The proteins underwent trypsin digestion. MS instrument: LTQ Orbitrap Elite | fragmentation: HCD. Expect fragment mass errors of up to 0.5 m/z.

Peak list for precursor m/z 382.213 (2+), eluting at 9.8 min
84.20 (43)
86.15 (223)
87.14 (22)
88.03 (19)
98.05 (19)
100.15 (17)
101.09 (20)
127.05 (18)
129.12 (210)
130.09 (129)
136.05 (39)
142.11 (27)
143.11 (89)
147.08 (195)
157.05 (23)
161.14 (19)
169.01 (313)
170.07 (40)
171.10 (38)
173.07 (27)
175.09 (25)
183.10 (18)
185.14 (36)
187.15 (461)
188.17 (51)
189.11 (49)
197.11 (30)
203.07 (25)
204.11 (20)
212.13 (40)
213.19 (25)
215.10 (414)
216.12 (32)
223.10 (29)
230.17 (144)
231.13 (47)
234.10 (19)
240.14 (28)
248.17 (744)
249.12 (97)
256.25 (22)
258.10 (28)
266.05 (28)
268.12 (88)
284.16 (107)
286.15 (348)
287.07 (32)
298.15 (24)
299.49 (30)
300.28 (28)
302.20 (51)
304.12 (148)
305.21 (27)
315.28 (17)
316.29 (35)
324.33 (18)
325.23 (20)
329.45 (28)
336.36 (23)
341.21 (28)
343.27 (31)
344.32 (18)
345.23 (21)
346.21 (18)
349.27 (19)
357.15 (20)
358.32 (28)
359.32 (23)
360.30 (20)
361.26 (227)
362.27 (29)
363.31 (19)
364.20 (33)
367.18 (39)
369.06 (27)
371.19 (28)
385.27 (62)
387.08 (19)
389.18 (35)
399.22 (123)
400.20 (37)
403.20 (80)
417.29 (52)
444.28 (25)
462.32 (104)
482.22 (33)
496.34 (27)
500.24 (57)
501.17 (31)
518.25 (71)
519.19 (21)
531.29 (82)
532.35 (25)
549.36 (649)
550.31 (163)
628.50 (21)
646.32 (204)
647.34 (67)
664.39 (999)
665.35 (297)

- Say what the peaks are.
  147.08 (y1 +K), 248.17 (y2 +T), 361.26 (y3 +I), 462.32 (y4 +T), 549.36 (y5 +S), 664.39 (y6 +D), 215.10 (b2 +VD), 302.20 (b3 +S), 403.20 (b4 +T), 129.12 (y1-H2O), 230.17 (y2-H2O), 343.27 (y3-H2O), 444.28 (y4-H2O), 531.29 (y5-H2O), 646.32 (y6-H2O), 197.11 (b2-H2O), 284.16 (b3-H2O), 385.27 (b4-H2O), 187.15 (a2), 86.15 (immonium L/I), 362.27 (y3 13C), 550.31 (y5 13C), 665.35 (y6 13C)

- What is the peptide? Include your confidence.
  VDSTITK [very high, 99%]